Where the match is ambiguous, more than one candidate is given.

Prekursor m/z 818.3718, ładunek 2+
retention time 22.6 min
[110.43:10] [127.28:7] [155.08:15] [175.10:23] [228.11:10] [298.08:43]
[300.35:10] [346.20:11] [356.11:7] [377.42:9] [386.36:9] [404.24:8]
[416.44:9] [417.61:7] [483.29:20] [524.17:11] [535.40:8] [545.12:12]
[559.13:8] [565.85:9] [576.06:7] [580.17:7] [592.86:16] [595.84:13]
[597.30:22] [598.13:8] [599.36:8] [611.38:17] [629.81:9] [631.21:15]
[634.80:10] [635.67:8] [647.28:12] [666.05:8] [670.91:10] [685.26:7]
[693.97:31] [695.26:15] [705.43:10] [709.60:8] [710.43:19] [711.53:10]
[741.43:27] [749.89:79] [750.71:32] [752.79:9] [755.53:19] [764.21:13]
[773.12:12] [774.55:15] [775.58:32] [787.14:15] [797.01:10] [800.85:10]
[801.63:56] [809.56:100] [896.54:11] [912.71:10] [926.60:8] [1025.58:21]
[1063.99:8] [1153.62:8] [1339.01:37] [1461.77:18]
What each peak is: [(175.10, "y1 +R"), (597.30, "y4 +FC[+57.0215]D"), (710.43, "y5 +I"), (896.54, "y7 +SV"), (1025.58, "y8 +E"), (1153.62, "y9 +K"), (749.89, "y12^2 +C[+57.0215]GQ"), (298.08, "b2 +HC[+57.0215]"), (483.29, "b4 +GQ"), (611.38, "b5 +K"), (926.60, "b8 +ESV"), (1461.77, "b12"), (598.13, "y4+i"), (711.53, "y5+i")]
Peptide: HC[+57.0215]GQKESVIFC[+57.0215]DR, probability 99%
Calculated mass: 1634.7293 Da | Precursor mass error: -0.2 ppm | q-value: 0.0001 | Taxon: Methylorubrum extorquens | Residues the ladder does not order: G3-Q4, S7-V8, F10-D12

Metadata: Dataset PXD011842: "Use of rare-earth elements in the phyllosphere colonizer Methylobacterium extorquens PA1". The sample material stems from Methylorubrum extorquens PA1. Conditions of this sample: strain: PA1; material: bacterial cells. The proteins were cleaved with trypsin. Instrument and fragmentation method: Orbitrap Fusion, HCD. Fragment m/z values are accurate only to about 0.5.